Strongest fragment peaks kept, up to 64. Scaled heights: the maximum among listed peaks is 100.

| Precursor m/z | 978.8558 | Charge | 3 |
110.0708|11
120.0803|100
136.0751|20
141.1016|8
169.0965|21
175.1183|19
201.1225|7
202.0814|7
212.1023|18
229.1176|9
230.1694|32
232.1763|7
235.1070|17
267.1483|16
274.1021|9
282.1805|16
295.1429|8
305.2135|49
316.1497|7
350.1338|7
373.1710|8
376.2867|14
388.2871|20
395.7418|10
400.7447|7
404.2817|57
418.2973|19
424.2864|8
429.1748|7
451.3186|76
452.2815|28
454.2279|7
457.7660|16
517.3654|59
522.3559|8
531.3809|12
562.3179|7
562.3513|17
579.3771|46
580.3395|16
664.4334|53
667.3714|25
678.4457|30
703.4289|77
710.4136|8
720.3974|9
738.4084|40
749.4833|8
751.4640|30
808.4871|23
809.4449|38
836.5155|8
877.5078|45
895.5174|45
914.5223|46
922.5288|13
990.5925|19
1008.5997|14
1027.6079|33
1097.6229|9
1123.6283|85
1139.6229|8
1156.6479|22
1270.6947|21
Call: (tmtpro)-VIFSGSLDFFSDAFFNSAVQK(tmtpro) [confident, 99%]
Precursor mass error: -0.2 ppm; Intensity explained: 59%; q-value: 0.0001; Observed mass: 2933.546 Da; Residues whose order the peaks leave open: F10-F14, F15-N16
Annotated peaks: 120.0803 is Imm-F, 201.1225 is int SL, 202.0814 is int NS, 229.1176 is int LD, 235.1070 is int FS, 267.1483 is int FF-CO, 274.1021 is int SDA, 295.1429 is int FF, 305.2135 is cleaved tag, 316.1497 is int SLD, 350.1338 is int FSD, 373.1710 is int GSLD, 376.2867 is a1, 404.2817 is b1, 451.3186 is y1, 517.3654 is b2, 562.3513 is y2-NH3, 579.3771 is y2, 664.4334 is b3, 678.4457 is y3, 749.4833 is y4, 751.4640 is b4, 808.4871 is b5, 836.5155 is y5, 877.5078 is b6-H2O, 895.5174 is b6, 990.5925 is b7-H2O, 1008.5997 is b7, 1097.6229 is y7, 1123.6283 is b8, 1270.6947 is b9

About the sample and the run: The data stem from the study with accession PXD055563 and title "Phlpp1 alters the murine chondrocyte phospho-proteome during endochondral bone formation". Sample source (organism): Mus musculus. Conditions of this sample: material: chondrocytes; extract: total protein (unenriched); fraction: 12. Digestion enzyme: trypsin. The experiment used Orbitrap Fusion Lumos as its mass spectrometer.